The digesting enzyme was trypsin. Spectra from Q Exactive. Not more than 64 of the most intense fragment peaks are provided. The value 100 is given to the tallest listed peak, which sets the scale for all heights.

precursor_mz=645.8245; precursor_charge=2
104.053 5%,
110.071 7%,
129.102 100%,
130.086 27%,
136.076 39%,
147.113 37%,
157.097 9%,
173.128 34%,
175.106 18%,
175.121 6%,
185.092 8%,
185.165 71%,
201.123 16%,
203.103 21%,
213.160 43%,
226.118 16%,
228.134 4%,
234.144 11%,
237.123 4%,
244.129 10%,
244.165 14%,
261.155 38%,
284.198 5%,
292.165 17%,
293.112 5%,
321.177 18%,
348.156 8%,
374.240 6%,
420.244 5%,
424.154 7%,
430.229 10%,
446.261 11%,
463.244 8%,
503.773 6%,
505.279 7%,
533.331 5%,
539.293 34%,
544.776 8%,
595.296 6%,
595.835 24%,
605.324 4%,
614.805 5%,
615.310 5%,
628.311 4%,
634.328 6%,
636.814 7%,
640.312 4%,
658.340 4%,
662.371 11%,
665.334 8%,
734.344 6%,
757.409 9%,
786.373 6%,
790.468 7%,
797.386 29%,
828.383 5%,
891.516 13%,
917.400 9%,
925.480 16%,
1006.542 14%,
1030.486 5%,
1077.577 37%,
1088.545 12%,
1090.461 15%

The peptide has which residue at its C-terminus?
K (lysine).

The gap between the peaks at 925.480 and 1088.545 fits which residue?
The distance between the peaks is 163.065, which fits the residue mass of tyrosine (Y), 163.063.

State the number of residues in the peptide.
Peptide length = 10 residues.

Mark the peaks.
147.113	y1 +K
261.155	y2 +N
374.240	y3 +I
505.279	y4 +M
634.328	y5 +E
797.386	y6 +Y
925.480	y7 +K
463.244	y7++
1088.545	y8 +Y
544.776	y8++
595.296	y9++ +T
203.103	b2 +TT
786.373	b6
917.400	b7 +M
1030.486	b8 +I
129.102	y1-H2O
130.086	y1-NH3
244.129	y2-NH3
185.092	b2-H2O
348.156	b3-H2O
175.106	a2
636.814	prec-H2O++
424.154	internal-YEM
104.053	imm(M)
136.076	imm(Y)

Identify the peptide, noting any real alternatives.
TTYKYEMINK
Chance of being right: 99%
Also possible: nothing close
Another precursor seems to contribute: VLADTKELVSSK (2+, m/z 645.37): b2 213.160, y2 234.144, b3 284.198, y3 321.177, y4 420.244, y5 533.331, y6 662.371, b7 757.409, y7 790.468, y8 891.516, y9 1006.542, y10 1077.577